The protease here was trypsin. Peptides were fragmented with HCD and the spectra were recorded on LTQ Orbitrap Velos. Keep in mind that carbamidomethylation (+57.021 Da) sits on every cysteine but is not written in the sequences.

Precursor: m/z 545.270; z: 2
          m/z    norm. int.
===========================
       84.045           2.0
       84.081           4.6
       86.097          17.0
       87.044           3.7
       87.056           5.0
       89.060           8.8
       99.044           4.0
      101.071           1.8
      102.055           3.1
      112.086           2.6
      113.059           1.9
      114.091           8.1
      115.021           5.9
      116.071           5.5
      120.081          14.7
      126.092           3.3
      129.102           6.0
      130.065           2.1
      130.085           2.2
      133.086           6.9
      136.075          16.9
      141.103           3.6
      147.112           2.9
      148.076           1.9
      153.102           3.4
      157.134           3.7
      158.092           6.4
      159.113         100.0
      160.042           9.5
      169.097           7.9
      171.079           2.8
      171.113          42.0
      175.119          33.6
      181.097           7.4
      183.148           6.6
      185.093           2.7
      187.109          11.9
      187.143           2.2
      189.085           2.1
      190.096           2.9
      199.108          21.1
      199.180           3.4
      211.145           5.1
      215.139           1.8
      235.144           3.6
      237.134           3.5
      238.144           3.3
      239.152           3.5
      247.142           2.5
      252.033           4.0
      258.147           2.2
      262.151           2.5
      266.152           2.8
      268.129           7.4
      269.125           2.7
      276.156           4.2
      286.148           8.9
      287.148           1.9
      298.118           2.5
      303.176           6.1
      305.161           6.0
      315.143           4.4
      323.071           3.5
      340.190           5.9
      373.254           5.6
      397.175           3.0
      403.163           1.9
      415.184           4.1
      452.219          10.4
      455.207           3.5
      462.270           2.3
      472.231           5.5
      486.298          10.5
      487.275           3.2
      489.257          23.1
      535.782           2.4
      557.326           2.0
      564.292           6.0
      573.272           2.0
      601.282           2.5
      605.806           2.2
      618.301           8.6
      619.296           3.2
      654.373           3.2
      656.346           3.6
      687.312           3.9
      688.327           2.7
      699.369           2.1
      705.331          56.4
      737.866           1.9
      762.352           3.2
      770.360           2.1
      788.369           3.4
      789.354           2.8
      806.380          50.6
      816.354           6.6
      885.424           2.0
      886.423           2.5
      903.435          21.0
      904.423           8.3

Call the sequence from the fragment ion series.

Neutral precursor mass: 1088.525 Da, from m/z 545.270 at charge 2+.

y ions: C-terminus first, starting mass water plus a proton (19.018):
y1 175.119: +156.101 = R
y2 303.176: +128.057 = Q
y3 489.257: +186.081 = W
y4 618.301: +129.044 = E
y5 705.331: +87.030 = S
y6 806.380: +101.049 = T
y7 903.435: +97.055 = P
Difference between MH+ and the last y ion: 186.10 = a gap consistent with W, or S + V

b series, N-terminal residue first, counted from a proton (1.007):
b2 187.109: +186.102 = a gap consistent with S + V
b 601.282: +414.173 = a gap that this step does not resolve
Delta (MH+ - H2O - last b): 470.24 = a gap that this step does not resolve

That gives <gap 186.102>PTSEWQR; these steps do not settle the rest.

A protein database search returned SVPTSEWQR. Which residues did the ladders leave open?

- SV: calculated 186.100, observed 186.102
Its calculated mass is 1088.525 Da, and the precursor gives 1088.525.

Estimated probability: 99%
Fragment matches:
E-H2O immonium	84.045
Q immonium	101.071
E immonium	102.055
R-NH3 immonium	112.086
y1-NH3	158.092
a2	159.113
b2-H2O	169.097
int PT-CO	171.113
y1	175.119
int PT-H2O	181.097
b2	187.109
int TS	189.085
int PT	199.108
b3-H2O	266.152
y2-NH3	286.148
int WQ-CO	287.148
y2	303.176
int WQ	315.143
int SEW	403.163
int PTSE	415.184
y7^2+	452.219
y3-NH3	472.231
y3	489.257
b6	601.282
y4	618.301
y5	705.331
y6-H2O	788.369
y6-NH3	789.354
y6	806.380
y7-H2O	885.424
y7	903.435